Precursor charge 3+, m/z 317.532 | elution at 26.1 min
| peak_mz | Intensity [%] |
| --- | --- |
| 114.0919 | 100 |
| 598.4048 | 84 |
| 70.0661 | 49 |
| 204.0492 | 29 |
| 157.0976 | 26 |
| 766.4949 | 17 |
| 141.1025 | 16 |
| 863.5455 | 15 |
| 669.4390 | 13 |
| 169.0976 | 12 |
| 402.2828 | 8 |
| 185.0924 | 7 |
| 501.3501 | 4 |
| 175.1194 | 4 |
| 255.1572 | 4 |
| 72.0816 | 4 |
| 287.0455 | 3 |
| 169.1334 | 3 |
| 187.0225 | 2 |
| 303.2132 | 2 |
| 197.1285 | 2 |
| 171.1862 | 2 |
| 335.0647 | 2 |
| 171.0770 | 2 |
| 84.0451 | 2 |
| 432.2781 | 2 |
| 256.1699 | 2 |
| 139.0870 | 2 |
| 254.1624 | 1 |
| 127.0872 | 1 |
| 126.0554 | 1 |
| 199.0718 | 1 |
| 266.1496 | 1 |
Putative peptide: SPPAPVVKR (99%)
PTMs: none | Calculated mass: 949.5709 Da | Share of listed intensity explained: 64% | Bond coverage: 8 of 8 | Protein match: Transcription factor SOX-13 (SOX13, Q9UN79) | Residues: 268-276 | Protein's organism: Homo sapiens
Explained peaks: 175.1194 [y1], 303.2132 [y2], 402.2828 [y3], 501.3501 [y4], 598.4048 [y5], 669.4390 [y6], 766.4949 [y7], 256.1699 [y7(3+)], 863.5455 [y8], 432.2781 [y8(2+)], 185.0924 [b2], 157.0976 [a2], 141.1025 [internal-PA-28], 169.0976 [internal-PA], 169.1334 [internal-PV-28], 197.1285 [internal-PV], 266.1496 [internal-PPA], 70.0661 [imm(P)], 72.0816 [imm(V)]

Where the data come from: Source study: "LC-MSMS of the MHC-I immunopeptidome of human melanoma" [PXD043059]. The analysed material came from Homo sapiens. Sample details: extract: MHC class I immunoprecipitated peptides. The peptides were analyzed without enzymatic digestion. The instrument used was orbitrap.